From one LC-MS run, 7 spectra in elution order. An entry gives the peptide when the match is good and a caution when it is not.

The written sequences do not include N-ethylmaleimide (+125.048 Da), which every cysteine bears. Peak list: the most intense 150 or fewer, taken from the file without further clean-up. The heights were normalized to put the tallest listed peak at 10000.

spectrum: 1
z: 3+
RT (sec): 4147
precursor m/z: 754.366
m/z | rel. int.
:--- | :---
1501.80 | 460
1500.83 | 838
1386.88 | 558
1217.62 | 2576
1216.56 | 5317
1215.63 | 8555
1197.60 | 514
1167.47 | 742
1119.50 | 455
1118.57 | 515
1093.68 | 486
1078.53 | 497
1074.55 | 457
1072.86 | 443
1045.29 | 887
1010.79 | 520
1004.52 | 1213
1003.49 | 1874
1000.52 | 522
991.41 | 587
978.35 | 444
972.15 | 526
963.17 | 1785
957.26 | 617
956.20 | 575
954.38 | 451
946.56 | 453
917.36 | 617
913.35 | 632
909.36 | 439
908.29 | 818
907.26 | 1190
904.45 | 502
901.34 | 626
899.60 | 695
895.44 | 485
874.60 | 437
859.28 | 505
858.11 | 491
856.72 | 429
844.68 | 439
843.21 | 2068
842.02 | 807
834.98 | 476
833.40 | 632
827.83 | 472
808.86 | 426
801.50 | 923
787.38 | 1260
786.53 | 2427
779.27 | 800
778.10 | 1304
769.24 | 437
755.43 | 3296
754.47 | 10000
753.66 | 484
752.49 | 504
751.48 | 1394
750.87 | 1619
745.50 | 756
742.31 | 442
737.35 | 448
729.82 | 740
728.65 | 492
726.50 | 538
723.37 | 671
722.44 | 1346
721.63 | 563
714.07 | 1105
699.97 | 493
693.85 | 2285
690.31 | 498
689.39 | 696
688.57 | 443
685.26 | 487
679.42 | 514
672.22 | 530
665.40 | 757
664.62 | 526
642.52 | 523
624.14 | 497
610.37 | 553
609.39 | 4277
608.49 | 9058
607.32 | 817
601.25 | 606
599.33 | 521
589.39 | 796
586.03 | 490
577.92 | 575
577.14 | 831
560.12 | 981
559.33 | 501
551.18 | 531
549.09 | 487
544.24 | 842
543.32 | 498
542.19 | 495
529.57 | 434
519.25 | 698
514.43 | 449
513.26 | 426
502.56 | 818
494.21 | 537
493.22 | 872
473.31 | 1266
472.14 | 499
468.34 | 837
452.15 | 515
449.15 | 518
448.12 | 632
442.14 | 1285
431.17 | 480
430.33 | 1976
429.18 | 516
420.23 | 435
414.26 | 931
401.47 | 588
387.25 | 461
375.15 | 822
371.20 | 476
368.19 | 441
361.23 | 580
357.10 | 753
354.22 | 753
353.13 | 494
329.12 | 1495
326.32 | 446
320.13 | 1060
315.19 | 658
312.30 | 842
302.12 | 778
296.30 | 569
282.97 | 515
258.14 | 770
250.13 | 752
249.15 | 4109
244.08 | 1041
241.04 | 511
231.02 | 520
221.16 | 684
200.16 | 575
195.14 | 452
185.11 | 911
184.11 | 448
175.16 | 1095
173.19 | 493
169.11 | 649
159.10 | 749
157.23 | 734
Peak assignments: 608.49 is y11^2+, 1215.63 is y11, 1216.56 is y11 iso1, 609.39 is y5, 249.15 is b2, 786.53 is y15^2+, 693.85 is y13^2+, 843.21 is y16^2+, 430.33 is y7^2+ or b4-H2O, 1003.49 is y9, 750.87 is y14^2+, 722.44 is y6, 1004.52 is y9 iso1, 175.16 is y1, 320.13 is b3, 560.12 is y10^2+ or b5-NH3, 1500.83 is y14, 577.14 is b5, 375.15 is y3, 502.56 is y9^2+, 302.12 is b3-H2O, 221.16 is a2, 723.37 is y6 iso1, 448.12 is b4, 610.37 is y5 iso1, 1118.57 is y10, 1501.80 is y14 iso1, 1119.50 is y10 iso1
Peptide: M[+15.9949]TAQELAN[+0.9840]GIPDSGHLYASIR (prob. 65%)

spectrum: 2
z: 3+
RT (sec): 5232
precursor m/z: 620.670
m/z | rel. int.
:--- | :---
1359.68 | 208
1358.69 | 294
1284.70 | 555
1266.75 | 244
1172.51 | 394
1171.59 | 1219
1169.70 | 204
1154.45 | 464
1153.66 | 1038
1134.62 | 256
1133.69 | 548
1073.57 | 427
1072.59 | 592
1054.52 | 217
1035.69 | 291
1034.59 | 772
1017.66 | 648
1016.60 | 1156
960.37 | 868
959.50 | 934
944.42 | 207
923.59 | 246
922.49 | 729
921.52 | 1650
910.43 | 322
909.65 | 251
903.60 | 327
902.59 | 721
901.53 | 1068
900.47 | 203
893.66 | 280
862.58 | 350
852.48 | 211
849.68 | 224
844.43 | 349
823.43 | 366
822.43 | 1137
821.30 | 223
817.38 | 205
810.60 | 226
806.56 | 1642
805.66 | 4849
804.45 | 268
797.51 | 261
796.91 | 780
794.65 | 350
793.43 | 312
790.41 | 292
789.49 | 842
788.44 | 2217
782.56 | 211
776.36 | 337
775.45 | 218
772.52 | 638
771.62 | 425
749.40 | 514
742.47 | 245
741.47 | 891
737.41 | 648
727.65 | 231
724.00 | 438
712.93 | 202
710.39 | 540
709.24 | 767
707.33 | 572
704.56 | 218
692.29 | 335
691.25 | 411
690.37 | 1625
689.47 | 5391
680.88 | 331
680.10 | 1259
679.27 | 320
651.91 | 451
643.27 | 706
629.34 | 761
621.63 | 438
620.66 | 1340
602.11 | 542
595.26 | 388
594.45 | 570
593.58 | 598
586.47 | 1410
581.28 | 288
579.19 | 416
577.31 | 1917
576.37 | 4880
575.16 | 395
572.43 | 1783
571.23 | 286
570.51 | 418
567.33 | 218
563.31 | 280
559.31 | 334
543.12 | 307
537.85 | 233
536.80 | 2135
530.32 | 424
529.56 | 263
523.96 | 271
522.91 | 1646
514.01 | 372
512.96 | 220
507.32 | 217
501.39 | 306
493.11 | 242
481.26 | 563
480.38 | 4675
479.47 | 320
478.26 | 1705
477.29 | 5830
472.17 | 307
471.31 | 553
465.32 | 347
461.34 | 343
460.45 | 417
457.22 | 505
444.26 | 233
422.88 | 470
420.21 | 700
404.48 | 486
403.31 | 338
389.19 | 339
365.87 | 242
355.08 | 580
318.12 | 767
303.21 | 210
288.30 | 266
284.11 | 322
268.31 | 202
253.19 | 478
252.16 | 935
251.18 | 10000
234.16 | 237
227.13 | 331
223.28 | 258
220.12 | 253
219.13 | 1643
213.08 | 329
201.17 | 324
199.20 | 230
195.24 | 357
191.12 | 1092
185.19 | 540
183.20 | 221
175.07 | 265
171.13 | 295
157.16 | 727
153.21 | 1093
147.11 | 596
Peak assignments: 251.18 is b2, 477.29 is y5, 689.47 is y7, 576.37 is y6, 805.66 is y15^2+, 480.38 is b8^2+, 788.44 is y8, 536.80 is b9^2+, 577.31 is y6 iso1, 478.26 is y5 iso1, 586.47 is b10^2+, 1171.59 is b10, 1016.60 is y10, 901.53 is y9, 1153.66 is y11, 959.50 is b8, 741.47 is y14^2+, 789.49 is y8 iso1, 902.59 is y9 iso1, 420.21 is y4, 1017.66 is y10 iso1, 1072.59 is b9, 707.33 is b6, 1284.70 is b11, 1073.57 is b9 iso1, 1172.51 is b10 iso1, 844.43 is b7, 175.07 is y1
Peptide: LDKSQIHDIVLVGGSTR plus a sodium ion in place of a proton (+21.982 Da), site not determined (prob. 90%)

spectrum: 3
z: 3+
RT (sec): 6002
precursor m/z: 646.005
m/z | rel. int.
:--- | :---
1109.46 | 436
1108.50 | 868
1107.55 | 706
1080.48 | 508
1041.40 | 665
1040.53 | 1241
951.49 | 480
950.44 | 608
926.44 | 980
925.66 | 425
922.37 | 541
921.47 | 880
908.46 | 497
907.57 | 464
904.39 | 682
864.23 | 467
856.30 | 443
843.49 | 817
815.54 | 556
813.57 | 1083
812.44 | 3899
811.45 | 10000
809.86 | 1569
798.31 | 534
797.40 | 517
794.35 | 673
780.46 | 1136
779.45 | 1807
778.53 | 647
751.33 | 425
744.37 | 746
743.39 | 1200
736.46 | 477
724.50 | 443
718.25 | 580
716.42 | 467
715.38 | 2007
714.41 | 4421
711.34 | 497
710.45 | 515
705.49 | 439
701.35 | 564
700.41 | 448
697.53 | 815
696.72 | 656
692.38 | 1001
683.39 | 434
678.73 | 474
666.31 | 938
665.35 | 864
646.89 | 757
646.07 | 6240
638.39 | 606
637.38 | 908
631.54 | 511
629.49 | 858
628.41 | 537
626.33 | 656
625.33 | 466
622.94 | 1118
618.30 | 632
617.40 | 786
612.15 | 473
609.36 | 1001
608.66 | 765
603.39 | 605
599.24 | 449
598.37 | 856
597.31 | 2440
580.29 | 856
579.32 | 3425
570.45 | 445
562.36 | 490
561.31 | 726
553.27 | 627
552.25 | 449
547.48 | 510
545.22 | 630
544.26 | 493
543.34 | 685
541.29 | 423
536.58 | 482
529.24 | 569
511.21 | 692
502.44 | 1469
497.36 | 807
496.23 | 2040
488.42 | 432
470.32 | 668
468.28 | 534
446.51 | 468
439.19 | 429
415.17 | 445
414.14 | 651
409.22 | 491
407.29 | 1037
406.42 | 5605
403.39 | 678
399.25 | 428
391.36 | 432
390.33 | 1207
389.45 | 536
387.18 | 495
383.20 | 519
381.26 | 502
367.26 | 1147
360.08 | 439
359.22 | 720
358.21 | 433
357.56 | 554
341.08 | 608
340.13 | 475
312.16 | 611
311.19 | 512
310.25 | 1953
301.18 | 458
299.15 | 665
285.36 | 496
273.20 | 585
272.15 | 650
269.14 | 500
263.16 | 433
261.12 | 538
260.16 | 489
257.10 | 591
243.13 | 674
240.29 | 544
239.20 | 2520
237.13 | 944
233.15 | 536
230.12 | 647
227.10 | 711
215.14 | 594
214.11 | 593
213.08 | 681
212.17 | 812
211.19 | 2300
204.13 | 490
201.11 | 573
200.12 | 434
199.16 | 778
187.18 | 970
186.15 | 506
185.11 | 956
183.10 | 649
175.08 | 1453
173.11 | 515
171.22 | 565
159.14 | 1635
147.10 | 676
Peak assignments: 811.45 is y7, 406.42 is y7^2+, 714.41 is y6, 812.44 is y7 iso1, 579.32 is b6-H2O, 239.20 is b2, 597.31 is b6, 211.19 is a2, 496.23 is b5, 715.38 is y6 iso1, 310.25 is b3, 779.45 is b8-H2O, 502.44 is y4, 175.08 is y1, 1040.53 is y9, 367.26 is b4, 780.46 is b8-H2O iso1, 692.38 is b7-H2O, 926.44 is y8, 580.29 is b6-H2O iso1, 598.37 is b6 iso1, 497.36 is b5 iso1, 617.40 is y5, 1041.40 is y9 iso1, 797.40 is b8, 710.45 is b7
Peptide: [+26.0157]-VLAGETLSVNDPPDVLDR (prob. 85%)
Intensity explained: 40%; Residues whose order the peaks leave open: V1-L2, V15-D17

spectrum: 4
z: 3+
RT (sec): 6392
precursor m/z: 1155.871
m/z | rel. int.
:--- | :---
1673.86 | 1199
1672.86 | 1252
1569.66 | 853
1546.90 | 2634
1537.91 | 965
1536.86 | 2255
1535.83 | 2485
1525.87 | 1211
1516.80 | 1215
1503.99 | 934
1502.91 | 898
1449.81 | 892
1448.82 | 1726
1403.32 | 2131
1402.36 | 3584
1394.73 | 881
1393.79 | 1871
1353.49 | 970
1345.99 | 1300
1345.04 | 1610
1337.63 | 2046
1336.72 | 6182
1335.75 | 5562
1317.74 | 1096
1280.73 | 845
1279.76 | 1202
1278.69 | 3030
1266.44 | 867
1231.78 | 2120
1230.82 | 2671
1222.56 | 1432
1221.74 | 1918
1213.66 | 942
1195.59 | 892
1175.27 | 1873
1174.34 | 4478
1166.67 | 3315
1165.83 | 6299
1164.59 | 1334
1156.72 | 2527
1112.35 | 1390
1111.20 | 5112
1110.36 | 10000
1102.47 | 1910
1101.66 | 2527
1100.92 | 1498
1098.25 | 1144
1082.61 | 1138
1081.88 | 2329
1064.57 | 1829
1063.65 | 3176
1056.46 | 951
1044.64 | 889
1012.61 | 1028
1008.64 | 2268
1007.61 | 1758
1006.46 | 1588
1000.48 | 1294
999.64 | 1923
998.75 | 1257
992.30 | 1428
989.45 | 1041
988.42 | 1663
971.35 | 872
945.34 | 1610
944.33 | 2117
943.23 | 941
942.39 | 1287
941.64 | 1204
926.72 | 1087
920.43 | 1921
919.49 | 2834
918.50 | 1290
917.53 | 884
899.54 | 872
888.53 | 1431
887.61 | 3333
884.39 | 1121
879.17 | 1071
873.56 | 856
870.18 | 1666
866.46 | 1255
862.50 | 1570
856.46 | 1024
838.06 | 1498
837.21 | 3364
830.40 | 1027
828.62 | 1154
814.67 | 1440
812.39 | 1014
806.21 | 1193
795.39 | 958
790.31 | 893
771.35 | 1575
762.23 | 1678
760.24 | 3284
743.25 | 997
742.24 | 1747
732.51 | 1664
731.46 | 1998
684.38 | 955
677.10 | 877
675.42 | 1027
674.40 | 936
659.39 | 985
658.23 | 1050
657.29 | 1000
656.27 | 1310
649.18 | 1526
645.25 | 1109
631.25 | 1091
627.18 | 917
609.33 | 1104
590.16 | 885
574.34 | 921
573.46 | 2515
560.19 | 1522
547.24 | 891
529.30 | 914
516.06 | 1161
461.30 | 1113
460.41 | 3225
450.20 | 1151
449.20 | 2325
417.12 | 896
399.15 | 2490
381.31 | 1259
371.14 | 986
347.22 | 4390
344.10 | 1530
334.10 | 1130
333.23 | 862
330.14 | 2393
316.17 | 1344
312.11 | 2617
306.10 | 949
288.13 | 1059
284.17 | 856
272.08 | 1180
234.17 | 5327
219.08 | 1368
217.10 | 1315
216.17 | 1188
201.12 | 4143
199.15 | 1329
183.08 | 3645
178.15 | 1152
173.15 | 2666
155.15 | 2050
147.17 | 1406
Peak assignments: 1110.36 is y23^2+, 1335.75 is y15, 234.17 is y2, 1174.34 is y24^2+, 347.22 is y3, 1402.36 is y27^2+, 837.21 is y18^2+, 887.61 is y19^2+, 460.41 is y4, 1063.65 is y11, 1278.69 is y14, 919.49 is y9, 1230.82 is y25^2+, 573.46 is y5, 1535.83 is y17, 1081.88 is y22^2+, 1536.86 is y17 iso1, 731.46 is y7, 920.43 is y9 iso1, 1221.74 is y13, 1064.57 is y11 iso1, 1448.82 is y16, 862.50 is y8, 1222.56 is y13 iso1, 147.17 is y1, 1164.59 is y12, 1672.86 is y18, 1279.76 is y14 iso1, 1673.86 is y18 iso1, 216.17 is y2-H2O, 461.30 is y4 iso1, 1317.74 is y15-H2O, 674.40 is y6, 574.34 is y5 iso1, 1502.91 is b28^2+, 1449.81 is y16 iso1
Peptide: ESESCDCLQGFQLTHSLGGGTGSGMGTLLISK via the M+2 peak (prob. 98%)
Chemical formula: C145H231N39O53S3; Intensity explained: 34%; Residues whose order the peaks leave open: E1-C5, D6-C7, F11-L13, G22-S23

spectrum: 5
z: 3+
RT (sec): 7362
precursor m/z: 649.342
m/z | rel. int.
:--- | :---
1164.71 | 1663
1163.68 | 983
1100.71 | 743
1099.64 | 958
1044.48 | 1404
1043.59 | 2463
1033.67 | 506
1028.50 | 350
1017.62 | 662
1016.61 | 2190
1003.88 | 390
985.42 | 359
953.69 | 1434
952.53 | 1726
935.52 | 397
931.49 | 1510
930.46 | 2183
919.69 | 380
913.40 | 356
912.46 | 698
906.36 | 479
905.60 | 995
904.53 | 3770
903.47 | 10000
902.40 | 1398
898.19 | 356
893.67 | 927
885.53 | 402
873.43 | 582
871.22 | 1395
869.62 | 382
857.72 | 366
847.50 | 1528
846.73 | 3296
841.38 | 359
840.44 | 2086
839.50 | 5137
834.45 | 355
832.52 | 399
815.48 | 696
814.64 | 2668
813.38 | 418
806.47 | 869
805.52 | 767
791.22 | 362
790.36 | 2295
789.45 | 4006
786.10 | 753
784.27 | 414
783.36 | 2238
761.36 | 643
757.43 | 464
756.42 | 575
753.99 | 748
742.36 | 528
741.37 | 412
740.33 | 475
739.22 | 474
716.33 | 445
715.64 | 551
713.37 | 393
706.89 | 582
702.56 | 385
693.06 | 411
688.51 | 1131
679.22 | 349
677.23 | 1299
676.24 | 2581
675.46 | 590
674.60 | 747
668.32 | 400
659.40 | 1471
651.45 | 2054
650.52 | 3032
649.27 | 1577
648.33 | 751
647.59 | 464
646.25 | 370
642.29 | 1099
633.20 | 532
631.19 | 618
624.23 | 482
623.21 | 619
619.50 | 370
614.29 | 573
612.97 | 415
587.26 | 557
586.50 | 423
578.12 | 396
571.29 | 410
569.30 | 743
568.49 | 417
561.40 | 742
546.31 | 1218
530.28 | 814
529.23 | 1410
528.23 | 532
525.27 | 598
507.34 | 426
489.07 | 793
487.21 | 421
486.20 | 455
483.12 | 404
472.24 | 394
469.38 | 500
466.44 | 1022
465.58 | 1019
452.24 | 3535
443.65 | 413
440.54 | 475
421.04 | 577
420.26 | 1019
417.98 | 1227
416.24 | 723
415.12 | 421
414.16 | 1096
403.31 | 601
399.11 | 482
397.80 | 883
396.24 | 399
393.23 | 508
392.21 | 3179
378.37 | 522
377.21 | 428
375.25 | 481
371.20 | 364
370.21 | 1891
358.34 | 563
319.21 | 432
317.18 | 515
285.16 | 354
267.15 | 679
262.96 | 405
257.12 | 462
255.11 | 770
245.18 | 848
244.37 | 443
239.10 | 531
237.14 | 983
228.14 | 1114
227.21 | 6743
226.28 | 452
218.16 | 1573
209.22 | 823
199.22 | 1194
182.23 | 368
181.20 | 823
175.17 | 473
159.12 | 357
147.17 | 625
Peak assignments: 903.47 is y8, 227.21 is a2, 904.53 is y8 iso1, 452.24 is y8^2+, 846.73 is y14^2+, 392.21 is b6^2+, 1043.59 is b8, 783.36 is b6, 1016.61 is y9, 930.46 is b7, 370.21 is b3, 218.16 is y2, 931.49 is b7 iso1, 659.40 is y6, 1044.48 is b8 iso1, 546.31 is y5, 237.14 is b2-H2O, 1163.68 is y10, 806.47 is y7, 255.11 is b2, 912.46 is b7-H2O, 1017.62 is y9 iso1, 147.17 is y1, 317.18 is y3, 784.27 is b6 iso1, 646.25 is b5, 371.20 is b3 iso1, 913.40 is b7-H2O iso1
Peptide: [+42.0106]-VLDFEHFLPM[+15.9949]LQTVAK (prob. 85%)
Chemical formula: C91H140N20O25S; Intensity explained: 37%; Residues whose order the peaks leave open: V1-L2, F4-E5, Q12-T13

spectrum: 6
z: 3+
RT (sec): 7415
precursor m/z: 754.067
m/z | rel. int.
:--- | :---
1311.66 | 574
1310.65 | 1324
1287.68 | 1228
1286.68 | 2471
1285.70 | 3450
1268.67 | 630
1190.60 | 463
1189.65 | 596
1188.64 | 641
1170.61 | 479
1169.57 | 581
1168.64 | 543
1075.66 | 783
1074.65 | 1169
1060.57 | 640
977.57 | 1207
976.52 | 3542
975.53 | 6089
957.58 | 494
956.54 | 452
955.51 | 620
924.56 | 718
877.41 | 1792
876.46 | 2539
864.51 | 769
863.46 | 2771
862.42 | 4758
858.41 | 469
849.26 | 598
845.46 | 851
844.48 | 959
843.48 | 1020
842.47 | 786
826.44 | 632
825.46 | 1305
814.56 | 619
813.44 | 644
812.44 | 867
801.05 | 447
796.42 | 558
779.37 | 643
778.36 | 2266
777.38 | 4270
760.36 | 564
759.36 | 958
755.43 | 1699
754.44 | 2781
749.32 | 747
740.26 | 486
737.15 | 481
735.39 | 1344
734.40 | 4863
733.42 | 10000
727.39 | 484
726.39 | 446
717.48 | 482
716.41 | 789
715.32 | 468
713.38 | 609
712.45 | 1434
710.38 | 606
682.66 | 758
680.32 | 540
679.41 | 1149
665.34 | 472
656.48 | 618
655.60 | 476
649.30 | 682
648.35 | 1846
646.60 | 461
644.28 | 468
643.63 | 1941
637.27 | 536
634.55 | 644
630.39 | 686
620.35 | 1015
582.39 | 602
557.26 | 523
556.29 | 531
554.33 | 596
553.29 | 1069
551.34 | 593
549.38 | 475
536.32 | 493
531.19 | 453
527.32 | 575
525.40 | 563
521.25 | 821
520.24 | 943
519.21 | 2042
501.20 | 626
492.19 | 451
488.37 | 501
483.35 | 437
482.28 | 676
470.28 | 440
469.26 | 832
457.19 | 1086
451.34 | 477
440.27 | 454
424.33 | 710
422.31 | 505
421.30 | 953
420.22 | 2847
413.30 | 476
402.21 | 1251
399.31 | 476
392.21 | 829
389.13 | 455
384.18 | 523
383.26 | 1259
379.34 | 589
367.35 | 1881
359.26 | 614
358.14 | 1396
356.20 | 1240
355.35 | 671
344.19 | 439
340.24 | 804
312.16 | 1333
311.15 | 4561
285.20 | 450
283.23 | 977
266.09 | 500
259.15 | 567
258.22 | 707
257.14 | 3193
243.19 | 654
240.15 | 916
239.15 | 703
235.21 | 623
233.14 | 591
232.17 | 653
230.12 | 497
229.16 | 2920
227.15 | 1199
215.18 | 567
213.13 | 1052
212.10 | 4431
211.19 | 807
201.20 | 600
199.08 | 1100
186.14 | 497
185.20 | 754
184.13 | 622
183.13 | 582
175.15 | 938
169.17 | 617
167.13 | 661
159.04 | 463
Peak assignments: 733.42 is y7, 975.53 is y9 or b8, 734.40 is y7 iso1, 862.42 is y8, 777.38 is b6, 1285.70 is y12 or b11, 257.14 is b2, 229.16 is a2, 420.22 is b3, 863.46 is y8 iso1, 876.46 is b7, 778.36 is b6 iso1, 519.21 is b4, 643.63 is y12^2+ or b11^2+, 367.35 is y7^2+, 648.35 is b5, 877.41 is b7 iso1, 402.21 is y4, 1074.65 is y10, 620.35 is a5, 759.36 is b6-H2O, 421.30 is b3 iso1, 520.24 is b4 iso1, 175.15 is y1, 392.21 is a3, 716.41 is y7-NH3, 1075.66 is y10 iso1, 239.15 is b2-H2O, 649.30 is b5 iso1, 232.17 is y2, 1188.64 is y11, 1189.65 is y11 iso1, 760.36 is b6-H2O iso1, 717.48 is y7-NH3 iso1, 549.38 is y5, 858.41 is b7-H2O
Peptide: [+42.0106]-TLYVEEVVPNVIEPSFGLGR (prob. 85%)
Chemical formula: C104H162N24O32; Intensity explained: 44%; Residues whose order the peaks leave open: T1-L2, V8-P9, V11-I12, P14-S15, G17-L18

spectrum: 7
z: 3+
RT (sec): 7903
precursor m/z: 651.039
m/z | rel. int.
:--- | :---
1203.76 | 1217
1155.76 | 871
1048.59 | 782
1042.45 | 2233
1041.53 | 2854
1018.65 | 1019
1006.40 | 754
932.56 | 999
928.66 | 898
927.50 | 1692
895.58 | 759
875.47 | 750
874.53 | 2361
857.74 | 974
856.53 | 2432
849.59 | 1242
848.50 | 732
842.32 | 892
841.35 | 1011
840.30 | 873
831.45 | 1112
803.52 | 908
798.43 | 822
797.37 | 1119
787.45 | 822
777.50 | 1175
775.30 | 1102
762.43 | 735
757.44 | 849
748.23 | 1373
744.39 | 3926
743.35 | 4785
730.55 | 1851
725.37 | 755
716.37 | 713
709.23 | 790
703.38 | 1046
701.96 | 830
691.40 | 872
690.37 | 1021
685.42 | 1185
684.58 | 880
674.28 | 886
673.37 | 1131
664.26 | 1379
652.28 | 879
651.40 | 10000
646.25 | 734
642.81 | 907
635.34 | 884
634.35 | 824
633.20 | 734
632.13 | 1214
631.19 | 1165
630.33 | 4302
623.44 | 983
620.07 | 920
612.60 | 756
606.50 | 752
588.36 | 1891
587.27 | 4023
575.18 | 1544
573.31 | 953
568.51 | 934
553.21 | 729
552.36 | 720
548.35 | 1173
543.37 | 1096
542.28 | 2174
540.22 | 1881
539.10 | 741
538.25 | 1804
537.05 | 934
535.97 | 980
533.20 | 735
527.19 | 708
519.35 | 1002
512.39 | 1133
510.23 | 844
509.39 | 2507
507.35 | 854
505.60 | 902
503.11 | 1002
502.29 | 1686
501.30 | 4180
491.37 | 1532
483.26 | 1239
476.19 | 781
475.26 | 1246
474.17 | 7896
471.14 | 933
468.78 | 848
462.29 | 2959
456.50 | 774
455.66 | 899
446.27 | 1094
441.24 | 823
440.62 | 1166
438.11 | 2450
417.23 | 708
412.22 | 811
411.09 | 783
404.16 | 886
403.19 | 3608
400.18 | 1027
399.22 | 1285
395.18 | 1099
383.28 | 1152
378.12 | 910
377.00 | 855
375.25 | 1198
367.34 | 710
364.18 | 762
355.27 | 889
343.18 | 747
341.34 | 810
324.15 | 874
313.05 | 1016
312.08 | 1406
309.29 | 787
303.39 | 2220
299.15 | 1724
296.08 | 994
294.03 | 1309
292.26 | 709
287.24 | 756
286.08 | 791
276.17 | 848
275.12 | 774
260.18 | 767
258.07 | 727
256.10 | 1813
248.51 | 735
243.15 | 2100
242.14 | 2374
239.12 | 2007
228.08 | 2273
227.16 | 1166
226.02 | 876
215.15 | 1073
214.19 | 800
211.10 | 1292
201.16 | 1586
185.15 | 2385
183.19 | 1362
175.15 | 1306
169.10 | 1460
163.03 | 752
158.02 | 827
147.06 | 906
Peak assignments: 474.17 is b5, 743.35 is y6, 630.33 is y5, 501.30 is y4, 587.27 is b6, 403.19 is b4, 1041.53 is y9, 856.53 is y7, 185.15 is b2, 1042.45 is y9 iso1, 588.36 is b6 iso1, 256.10 is b3, 927.50 is y8, 502.29 is y4 iso1, 175.15 is y1, 475.26 is b5 iso1, 483.26 is y4-H2O, 548.35 is b11^2+, 631.19 is y5 iso1, 797.37 is b8, 928.66 is y8 iso1, 404.16 is b4 iso1, 634.35 is y11^2+, 848.50 is y15^2+
Peptide: [+26.0157]-TGAFALPILNALLETPQR (prob. 90%)
Intensity explained: 27%; Residues whose order the peaks leave open: T1-G2, T15-Q17

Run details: The study covers Homo sapiens and Mus musculus. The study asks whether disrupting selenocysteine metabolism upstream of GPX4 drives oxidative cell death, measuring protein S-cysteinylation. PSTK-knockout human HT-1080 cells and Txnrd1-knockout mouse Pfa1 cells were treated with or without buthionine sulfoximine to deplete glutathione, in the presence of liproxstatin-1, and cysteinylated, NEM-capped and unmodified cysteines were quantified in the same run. Conditions of this sample: extract: in-gel tryptic digest. The protein sample was treated with trypsin for digestion. The fragmentation method was HCD, and the measurements were made on Orbitrap Fusion Lumos. Fragment masses are of low resolution, good to about 0.5 m/z.